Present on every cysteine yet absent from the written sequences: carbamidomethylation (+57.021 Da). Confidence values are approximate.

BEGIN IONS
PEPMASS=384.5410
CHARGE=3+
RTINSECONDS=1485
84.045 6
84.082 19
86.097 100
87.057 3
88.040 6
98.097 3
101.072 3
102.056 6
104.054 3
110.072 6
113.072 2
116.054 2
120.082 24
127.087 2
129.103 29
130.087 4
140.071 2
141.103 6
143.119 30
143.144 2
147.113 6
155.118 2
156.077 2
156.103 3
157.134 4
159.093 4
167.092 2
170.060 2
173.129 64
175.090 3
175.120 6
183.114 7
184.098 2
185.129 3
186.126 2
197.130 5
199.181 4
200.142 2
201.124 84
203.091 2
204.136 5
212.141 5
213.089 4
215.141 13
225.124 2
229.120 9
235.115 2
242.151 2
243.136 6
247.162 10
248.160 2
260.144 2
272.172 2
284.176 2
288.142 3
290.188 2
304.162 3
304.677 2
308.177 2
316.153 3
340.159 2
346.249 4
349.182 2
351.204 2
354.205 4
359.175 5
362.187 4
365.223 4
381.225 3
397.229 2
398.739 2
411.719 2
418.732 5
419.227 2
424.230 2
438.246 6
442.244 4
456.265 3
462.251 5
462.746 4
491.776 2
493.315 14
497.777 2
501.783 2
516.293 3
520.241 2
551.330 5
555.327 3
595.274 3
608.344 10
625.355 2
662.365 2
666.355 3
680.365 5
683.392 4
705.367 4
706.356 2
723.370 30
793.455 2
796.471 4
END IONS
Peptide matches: {"DLSLDDFK(me)GK": 0.90}
Modified residues: methylation on K8
Formula: C51H82N12O18
Calculated monoisotopic mass: 1150.5870 Da
Species: Homo sapiens
Ions assigned:
immonium K-NH3 84.082
immonium L/I 86.097
a1 88.040
immonium F 120.082
y1-H2O 129.103
y1-NH3 130.087
y1 147.113
y2-H2O 186.126
internal K(me)G 200.142
a2 201.124
y2 204.136
b2 229.120
y4^2 247.162
internal FK(me) 290.188
y5^2 304.677
b3 316.153
y3 346.249
y6^2 362.187
y7^2 418.732
y8^2 462.251
y4 493.315
internal DDFK(me) 520.241
y5 608.344
y6-H2O 705.367
y6 723.370

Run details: Taxon: Homo sapiens. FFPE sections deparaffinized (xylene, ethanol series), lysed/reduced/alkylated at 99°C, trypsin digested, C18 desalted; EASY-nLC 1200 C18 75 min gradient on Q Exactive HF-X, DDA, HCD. Recorded for this sample: material: kidney biopsy, formalin-fixed paraffin-embedded; clinical group: focal segmental glomerulosclerosis (children). The proteins had been digested by trypsin. Method used for fragmentation: HCD.